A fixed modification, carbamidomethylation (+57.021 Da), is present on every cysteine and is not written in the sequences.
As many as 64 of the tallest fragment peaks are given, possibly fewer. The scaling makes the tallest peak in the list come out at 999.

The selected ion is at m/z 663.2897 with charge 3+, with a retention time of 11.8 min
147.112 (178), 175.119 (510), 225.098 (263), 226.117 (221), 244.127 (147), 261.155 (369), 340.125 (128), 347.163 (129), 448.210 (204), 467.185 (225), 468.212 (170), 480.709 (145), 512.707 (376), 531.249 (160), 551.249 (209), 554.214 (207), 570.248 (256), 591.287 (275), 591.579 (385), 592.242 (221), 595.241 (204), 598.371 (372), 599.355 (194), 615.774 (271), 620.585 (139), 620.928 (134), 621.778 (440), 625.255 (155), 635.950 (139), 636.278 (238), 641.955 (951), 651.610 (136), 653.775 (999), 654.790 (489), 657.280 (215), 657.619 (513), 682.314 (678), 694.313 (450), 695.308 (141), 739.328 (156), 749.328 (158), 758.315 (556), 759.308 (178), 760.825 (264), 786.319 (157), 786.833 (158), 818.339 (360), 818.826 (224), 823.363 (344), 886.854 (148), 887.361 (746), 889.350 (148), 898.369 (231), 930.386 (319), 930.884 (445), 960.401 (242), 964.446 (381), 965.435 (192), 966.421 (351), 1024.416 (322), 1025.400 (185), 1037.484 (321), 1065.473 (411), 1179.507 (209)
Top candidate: KSHDVDGPQHEYM(ox)TGDR (99%)
Molecular formula: C81H122N26O31S
Calculated mass: 1986.8490 Da
Precursor error: -0.9 ppm
Intensity explained: 64%
Cleavages seen: 13 of 16
Taxon: Nasonia vitripennis
Fragment annotation:
175.119 → y(1)
225.098 → int(SH)
226.117 → int(PQ)
340.125 → int(SHD)
347.163 → y(3)
448.210 → y(4)
467.185 → int(HDVD)
468.212 → b(4)
480.709 → y(8)-CH4SO++
512.707 → y(8)++
531.249 → y(5)-CH4SO
551.249 → b(10)++
591.579 → y(15)+++
595.241 → y(5)
615.774 → b(11)++
620.585 → y(16)+++
621.778 → y(11)-CH4SO++
625.255 → y(10)++
641.955 → parent-CH4SO+++
653.775 → y(11)++
657.280 → parent-H2O+++
657.619 → parent-NH3+++
682.314 → b(6)
694.313 → y(6)-CH4SO
739.328 → b(7)
758.315 → y(6)
760.825 → y(13)++
818.339 → y(14)++
886.854 → y(15)++
887.361 → y(7)
898.369 → b(16)-H2O++
930.386 → y(16)++
930.884 → y(16)++ 13C
964.446 → b(9)
1024.416 → y(8)

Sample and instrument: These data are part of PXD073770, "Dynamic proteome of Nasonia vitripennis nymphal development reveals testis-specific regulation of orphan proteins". Source organism: Nasonia vitripennis. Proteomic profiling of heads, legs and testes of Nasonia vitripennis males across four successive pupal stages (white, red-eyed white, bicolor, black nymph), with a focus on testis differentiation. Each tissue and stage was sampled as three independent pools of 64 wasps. The proteins underwent trypsin digestion. Measurements were performed with Q Exactive HF as the instrument.